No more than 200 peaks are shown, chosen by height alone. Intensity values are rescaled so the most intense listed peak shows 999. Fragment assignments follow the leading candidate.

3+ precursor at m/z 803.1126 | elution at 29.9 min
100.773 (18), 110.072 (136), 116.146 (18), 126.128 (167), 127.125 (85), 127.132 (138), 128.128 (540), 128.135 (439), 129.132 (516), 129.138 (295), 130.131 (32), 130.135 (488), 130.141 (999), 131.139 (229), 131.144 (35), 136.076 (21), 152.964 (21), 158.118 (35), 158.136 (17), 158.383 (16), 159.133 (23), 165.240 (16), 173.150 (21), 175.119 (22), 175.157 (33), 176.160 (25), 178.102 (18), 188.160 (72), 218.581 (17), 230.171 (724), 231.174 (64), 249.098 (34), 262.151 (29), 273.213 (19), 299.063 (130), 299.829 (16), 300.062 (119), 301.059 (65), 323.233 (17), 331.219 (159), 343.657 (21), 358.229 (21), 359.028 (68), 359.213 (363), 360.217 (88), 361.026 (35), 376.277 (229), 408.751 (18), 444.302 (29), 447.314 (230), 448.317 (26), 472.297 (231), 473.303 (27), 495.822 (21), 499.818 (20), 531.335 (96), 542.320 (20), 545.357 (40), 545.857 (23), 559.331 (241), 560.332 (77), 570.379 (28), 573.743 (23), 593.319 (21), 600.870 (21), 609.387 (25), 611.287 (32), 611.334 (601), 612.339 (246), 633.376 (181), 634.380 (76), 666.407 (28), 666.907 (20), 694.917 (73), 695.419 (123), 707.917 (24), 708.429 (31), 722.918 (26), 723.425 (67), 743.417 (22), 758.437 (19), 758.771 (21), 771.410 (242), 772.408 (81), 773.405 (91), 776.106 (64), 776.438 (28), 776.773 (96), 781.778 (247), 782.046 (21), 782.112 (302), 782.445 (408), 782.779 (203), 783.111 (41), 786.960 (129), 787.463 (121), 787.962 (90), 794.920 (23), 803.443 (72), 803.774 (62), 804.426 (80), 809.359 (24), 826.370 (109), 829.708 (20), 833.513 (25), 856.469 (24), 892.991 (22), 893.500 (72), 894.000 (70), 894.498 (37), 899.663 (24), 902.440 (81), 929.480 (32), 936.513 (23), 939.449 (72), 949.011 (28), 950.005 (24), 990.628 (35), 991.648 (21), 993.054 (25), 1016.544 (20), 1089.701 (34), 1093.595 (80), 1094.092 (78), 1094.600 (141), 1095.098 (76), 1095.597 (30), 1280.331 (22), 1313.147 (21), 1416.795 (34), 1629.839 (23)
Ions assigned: tag reporter (126.128) | tag reporter (127.125) | tag reporter (127.132) | tag reporter (128.128) | tag reporter (128.135) | tag reporter (129.132) | tag reporter (129.138) | tag reporter (130.131) | tag reporter (130.135) | tag reporter (130.141) | tag reporter (131.139) | tag reporter (131.144) | intact tag (230.171) | intact tag 13C (231.174) | a1 (331.219) | b1 (359.213) | b1 13C (360.217) | y1 (376.277) | a2 (444.302) | y2 (447.314) | y2 13C (448.317) | b2 (472.297) | b2 13C (473.303) | y5^2 (495.822) | a3 (531.335) | y6^2 (545.357) | y6^2 13C (545.857) | b3 (559.331) | b3 13C (560.332) | y7-NH3^2 (600.870) | y7^2 (609.387) | y4 (633.376) | y4 13C (634.380) | y8^2 (666.407) | y8^2 13C (666.907) | a5 (743.417) | b5 (771.410) | b5 13C (772.408) | p-CH4SO^3 (781.778) | p-CH4SO^3 13C (782.112) | p-CH4SO^3 13C2 (782.445) | p-CH4SO^3 13C3 (782.779) | b7 (929.480) | y5 (990.628) | y6 (1089.701)
Proposed sequence: (tmt)-ELSPDGTM(ox)NQVK(tmt)GEAK(tmt)
P(correct): 99%
Modified residues: a TMT 6/10/11-plex tag on the N-terminus, oxidation on M8, a TMT 6/10/11-plex tag on K12 and a TMT 6/10/11-plex tag on K16 | Chemical formula: C94[13C]12H178N23[15N]3O34S | Monoisotopic mass: 2406.3033 Da | Share of listed intensity explained: 65% | Backbone bonds with an ion: 12 of 15 | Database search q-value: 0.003

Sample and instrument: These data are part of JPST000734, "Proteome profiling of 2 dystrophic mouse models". Species sampled: Mus musculus. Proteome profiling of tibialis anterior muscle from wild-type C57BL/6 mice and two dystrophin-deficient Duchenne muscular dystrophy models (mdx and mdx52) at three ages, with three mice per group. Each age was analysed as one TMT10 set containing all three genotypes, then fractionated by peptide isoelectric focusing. Recorded for this sample: strain: C57BL/6 background; material: tibialis anterior muscle; health: mixed: healthy and Duchenne muscular dystrophy models; time: 80 weeks of age; multiplexed genotypes: wild type, mdx, mdx52 (3 mice each); fraction: IEF fraction 54. Proteolysis: trypsin. Run on Q Exactive, fragmented with HCD.